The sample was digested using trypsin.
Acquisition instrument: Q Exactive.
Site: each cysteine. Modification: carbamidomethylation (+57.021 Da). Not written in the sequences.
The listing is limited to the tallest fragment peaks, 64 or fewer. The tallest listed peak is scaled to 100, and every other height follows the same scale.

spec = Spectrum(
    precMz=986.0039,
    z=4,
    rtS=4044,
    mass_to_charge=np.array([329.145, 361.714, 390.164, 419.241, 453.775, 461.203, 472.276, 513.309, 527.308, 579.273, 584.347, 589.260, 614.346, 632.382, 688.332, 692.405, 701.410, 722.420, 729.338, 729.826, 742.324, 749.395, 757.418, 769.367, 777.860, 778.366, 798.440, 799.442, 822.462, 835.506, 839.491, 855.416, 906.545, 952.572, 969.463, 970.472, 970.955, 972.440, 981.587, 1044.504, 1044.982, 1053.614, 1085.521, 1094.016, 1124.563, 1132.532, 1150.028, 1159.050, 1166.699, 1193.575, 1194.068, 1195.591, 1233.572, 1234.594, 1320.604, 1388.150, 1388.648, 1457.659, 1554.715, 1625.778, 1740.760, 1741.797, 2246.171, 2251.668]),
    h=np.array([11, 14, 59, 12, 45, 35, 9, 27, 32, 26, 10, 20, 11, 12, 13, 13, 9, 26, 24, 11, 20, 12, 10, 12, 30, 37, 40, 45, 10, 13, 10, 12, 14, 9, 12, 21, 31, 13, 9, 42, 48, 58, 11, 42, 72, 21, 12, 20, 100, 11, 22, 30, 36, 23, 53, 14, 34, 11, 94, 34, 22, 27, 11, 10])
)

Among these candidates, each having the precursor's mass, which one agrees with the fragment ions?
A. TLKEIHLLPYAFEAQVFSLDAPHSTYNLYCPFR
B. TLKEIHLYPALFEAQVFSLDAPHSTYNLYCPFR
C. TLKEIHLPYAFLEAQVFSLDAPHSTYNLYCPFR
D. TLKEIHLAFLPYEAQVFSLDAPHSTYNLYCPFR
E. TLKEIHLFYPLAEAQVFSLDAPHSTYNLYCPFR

D, namely TLKEIHLAFLPYEAQVFSLDAPHSTYNLYCPFR. Matched fragment ions of the b and y series: 22 for A, 23 for B, 23 for C, 29 for D and 22 for E.

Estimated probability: 99%
Interpreted peaks: 419.241 [y3], 579.273 [y4], 742.324 [y5], 855.416 [y6], 969.463 [y7], 1132.532 [y8], 1233.572 [y9], 1320.604 [y10], 1457.659 [y11], 729.338 [y11^2+], 1554.715 [y12], 777.860 [y12^2+], 1625.778 [y13], 1740.760 [y14], 970.955 [y16^2+], 1044.504 [y17^2+], 1094.016 [y18^2+], 1193.575 [y20^2+], 1388.150 [y23^2+], 472.276 [b4], 722.420 [b6], 361.714 [b6^2+], 835.506 [b7], 906.545 [b8], 453.775 [b8^2+], 1053.614 [b9], 527.308 [b9^2+], 1166.699 [b10], 632.382 [b11^2+], 1085.521 [y18-17^2+], 329.145 [EAQ internal], 390.164 [PYE internal], 461.203 [PYEA internal], 589.260 [PYEAQ internal], 688.332 [PYEAQV internal], 778.366 [y12^2+ 13C], 1194.068 [y20^2+ 13C], 1388.648 [y23^2+ 13C]